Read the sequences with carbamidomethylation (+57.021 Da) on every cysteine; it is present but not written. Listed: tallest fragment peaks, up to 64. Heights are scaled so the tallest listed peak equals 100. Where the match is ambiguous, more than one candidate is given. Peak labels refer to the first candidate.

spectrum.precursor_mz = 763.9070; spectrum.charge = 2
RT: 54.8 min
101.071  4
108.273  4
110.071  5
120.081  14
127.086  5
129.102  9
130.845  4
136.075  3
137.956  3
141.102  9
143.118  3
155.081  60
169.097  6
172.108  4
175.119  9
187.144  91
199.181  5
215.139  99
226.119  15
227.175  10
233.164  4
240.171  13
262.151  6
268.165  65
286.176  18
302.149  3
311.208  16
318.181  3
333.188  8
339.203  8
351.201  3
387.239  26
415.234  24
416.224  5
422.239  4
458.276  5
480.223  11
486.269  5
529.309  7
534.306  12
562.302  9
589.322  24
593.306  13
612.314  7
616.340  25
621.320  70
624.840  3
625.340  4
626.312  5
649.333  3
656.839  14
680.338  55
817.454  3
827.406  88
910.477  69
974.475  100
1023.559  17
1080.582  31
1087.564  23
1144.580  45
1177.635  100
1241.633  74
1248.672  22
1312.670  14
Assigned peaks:
175.119: y(1)
262.151: y(2)
333.188: y(3)
480.223: y(4)
593.306: y(5)
680.338: y(6)
827.406: y(7)
974.475: y(8)
1087.564: y(9)
1144.580: y(10)
1241.633: y(11)
621.320: y(11)(2+)
1312.670: y(12)
656.839: y(12)(2+)
215.139: b(2)
286.176: b(3)
416.224: y(4)-CH4SO
529.309: y(5)-CH4SO
616.340: y(6)-CH4SO
910.477: y(8)-CH4SO
1023.559: y(9)-CH4SO
1080.582: y(10)-CH4SO
1177.635: y(11)-CH4SO
589.322: y(11)-CH4SO(2+)
612.314: y(11)-H2O(2+)
1248.672: y(12)-CH4SO
624.840: y(12)-CH4SO(2+)
268.165: b(3)-H2O
422.239: b(5)-H2O
187.144: a(2)
127.086: int. PG-CO
141.102: int. AP-CO
155.081: int. PG
169.097: int. AP
226.119: int. APG
318.181: int. GLF
339.203: int. LAPG
415.234: int. PGLF
562.302: int. PGLFF
649.333: int. PGLFFS
120.081: imm F
625.340: y(12)-CH4SO(2+) isotope
Leading candidate: TLAPGLFFSLM[Oxidation]ASR
Certainty: 0.99
PTMs: oxidation on M11
Error: +2.1 ppm
Backbone bonds with an ion: 12 of 13
Protein match: Dehydrogenase/reductase SDR family member 7B (DHRS7B, Q6IAN0)
Location: 302-315
Taxon: Homo sapiens
Precursor neutral mass: 1525.799 Da
Order not shown by the fragments: T1-L2

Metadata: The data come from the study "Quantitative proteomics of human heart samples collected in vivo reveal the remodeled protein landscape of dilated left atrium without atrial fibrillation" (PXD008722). The sample comes from Homo sapiens. Experimental condition: material: right atrium biopsy; clinical group: mitral valve regurgitation; fraction: 7. Enzyme: trypsin. The spectra come from Q Exactive, and fragmentation was by HCD.